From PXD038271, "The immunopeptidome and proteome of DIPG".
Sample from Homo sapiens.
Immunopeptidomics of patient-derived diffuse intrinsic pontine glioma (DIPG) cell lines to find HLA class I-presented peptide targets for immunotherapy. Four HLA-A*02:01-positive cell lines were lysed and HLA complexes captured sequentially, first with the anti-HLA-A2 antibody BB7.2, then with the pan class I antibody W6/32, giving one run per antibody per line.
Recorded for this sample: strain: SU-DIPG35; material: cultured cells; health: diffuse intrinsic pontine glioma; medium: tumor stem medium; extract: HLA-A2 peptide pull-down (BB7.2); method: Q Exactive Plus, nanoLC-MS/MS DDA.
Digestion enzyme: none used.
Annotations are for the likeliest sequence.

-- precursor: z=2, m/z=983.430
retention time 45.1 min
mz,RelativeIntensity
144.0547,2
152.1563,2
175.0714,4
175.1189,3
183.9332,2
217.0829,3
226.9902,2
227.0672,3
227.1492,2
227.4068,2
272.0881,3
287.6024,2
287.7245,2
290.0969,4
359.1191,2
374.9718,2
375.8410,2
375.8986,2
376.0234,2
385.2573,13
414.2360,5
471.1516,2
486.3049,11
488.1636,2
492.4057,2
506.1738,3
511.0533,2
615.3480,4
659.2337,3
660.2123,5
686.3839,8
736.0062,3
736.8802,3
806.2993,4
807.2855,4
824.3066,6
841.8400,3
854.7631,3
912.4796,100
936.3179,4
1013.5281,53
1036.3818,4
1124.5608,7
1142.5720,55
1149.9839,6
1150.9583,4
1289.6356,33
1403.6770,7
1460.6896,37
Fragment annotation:
175.1189 y1 +R
385.2573 y3 +PI
486.3049 y4 +T
615.3480 y5 +E
686.3839 y6 +A
912.4796 y8 +PE
1013.5281 y9 +T
1142.5720 y10 +E
1289.6356 y11 +F
1403.6770 y12 +N
1460.6896 y13 +G
175.0714 b2 +SS
290.0969 b3 +D
506.1738 b5 +SE
824.3066 b8 +GNF
1124.5608 y10-H2O
272.0881 b3-H2O
359.1191 b4-H2O
488.1636 b5-H2O
659.2337 b7-H2O
660.2123 b7-NH3
806.2993 b8-H2O
807.2855 b8-NH3
936.3179 b9-NH3
1036.3818 b10-H2O
217.0829 int. SE
Candidate peptides: {"SSDSEGNFETPEAETPIR": "high, 99%"}
Molecular formula: C81H124N22O35 | Monoisotopic mass: 1964.8599 Da | Matched intensity: 86% | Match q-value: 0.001 | Protein: Transforming acidic coiled-coil-containing protein 1 (TACC1, O75410) | Species: Homo sapiens | Measured neutral mass: 1964.845 Da | Order taken from the database: S4-E5, P11-E12, P16-I17